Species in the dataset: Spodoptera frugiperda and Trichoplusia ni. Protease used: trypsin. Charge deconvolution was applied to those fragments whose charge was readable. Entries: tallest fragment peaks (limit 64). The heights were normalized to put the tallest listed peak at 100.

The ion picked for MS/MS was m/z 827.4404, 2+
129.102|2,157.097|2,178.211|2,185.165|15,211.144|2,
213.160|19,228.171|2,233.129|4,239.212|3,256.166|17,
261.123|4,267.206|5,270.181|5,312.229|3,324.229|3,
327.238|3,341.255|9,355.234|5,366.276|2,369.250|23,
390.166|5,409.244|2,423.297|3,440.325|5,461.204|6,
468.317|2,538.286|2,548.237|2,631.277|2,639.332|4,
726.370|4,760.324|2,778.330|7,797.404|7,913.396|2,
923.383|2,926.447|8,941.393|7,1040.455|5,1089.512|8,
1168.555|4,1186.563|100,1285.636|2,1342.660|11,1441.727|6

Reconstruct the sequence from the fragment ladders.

The precursor is at m/z 827.4404, its charge is 2+, and its neutral mass is 1652.866 Da.

Here is the y series, read from the C-terminus and starting from water plus a proton (19.018):
y? 409.244: +390.226 = a stretch that the mass alone does not identify
y? 538.286: +129.042 = E
y? 639.332: +101.046 = T
y? 726.370: +87.038 = S
y? 797.404: +71.034 = A
y? 926.447: +129.043 = E
y? 1089.512: +163.065 = Y
y? 1186.563: +97.051 = P
y? 1285.636: +99.073 = V
y? 1342.660: +57.024 = G
y? 1441.727: +99.067 = V
Taking the last y ion from MH+ leaves 212.15 = a gap that could be L/I + V

Take a proton (1.007) as the start and read the b series from the N-terminus:
b2 213.160: +212.153 = a gap that could be L/I + V
b3 312.229: +99.069 = V
b4 369.250: +57.021 = G
b5 468.317: +99.067 = V

Combined: [gap 212.153]VGVPYEASTE[gap 390.226]. These steps give only the mass of each gap.

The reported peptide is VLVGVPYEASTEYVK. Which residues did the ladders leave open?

Gap 212.153 -> VL (212.152)
Gap 390.226 -> YVK (390.227)
The whole peptide comes to 1652.866 Da, against 1652.866 measured.

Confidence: firm, 99%
Peak identities: {"y3 +YVK": 409.244, "y4 +E": 538.286, "y5 +T": 639.332, "y6 +S": 726.370, "y7 +A": 797.404, "y8 +E": 926.447, "y9 +Y": 1089.512, "y10 +P": 1186.563, "y11 +V": 1285.636, "y12 +G": 1342.660, "y13 +V": 1441.727, "b2 +VL": 213.160, "b3 +V": 312.229, "b4 +G": 369.250, "b5 +V": 468.317, "y1-H2O": 129.102, "y2-H2O": 228.171, "y10-H2O": 1168.555, "a2": 185.165, "a4": 341.255, "a5": 440.325, "internal VG": 157.097, "internal PY-CO": 233.129, "internal VGV": 256.166, "internal PY": 261.123, "internal LVG": 270.181, "internal PYE": 390.166, "internal PYEA": 461.204, "internal PYEAS": 548.237}